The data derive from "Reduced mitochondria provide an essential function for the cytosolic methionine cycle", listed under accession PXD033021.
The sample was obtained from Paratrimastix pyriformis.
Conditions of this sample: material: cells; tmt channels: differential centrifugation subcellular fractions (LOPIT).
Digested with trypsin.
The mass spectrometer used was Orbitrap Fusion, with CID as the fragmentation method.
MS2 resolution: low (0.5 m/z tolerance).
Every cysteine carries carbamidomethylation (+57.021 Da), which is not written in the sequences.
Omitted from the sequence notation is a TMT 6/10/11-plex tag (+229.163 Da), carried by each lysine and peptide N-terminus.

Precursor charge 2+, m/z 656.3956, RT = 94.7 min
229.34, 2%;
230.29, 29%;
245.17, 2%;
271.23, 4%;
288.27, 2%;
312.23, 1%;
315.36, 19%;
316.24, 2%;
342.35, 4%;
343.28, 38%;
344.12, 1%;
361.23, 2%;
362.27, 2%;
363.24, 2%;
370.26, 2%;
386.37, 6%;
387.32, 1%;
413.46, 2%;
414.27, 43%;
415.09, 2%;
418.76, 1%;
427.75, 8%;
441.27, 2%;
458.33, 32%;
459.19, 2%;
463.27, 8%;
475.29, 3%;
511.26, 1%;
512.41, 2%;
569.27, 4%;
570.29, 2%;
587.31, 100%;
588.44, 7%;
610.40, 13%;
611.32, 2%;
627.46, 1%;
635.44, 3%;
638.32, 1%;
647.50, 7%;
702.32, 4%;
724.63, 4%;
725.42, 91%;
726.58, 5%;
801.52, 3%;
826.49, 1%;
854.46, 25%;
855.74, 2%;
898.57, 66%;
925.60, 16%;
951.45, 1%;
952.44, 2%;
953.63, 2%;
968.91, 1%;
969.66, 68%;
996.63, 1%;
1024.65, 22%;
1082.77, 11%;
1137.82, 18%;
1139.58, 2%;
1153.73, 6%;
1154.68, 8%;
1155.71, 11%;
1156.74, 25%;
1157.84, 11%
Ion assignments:
y4: 458.33
y5: 587.31
y6: 702.32
y7: 801.52
y8: 898.57
y9: 969.66
b1: 343.28
b2: 414.27
b4: 610.40
b5: 725.42
b6: 854.46
b7: 925.60
b8: 1024.65
b9: 1137.82
y2-NH3: 271.23
y3-NH3: 370.26
y4-NH3: 441.27
y5-H2O: 569.27
a1: 315.36
a2: 386.37
p-H2O^2+: 647.50
b2 13C: 415.09
y4 13C: 459.19
y5 13C: 588.44
b4 13C: 611.32
b5 13C: 726.58
Putative peptide: IAPVDEAVIR
ID confidence: very strong
Competing matches: none close
Calculated mass: 1310.7761 Da
Mass error: +0.4 ppm
Intensity explained: 78%
Backbone bonds with an ion: 9 of 9
Protein: Pyruvate:ferredoxin oxidoreductase (PAPYR_7937, A0ABQ8UEB4)
Neutral mass: 1310.777 Da
Stretches of unproven order: none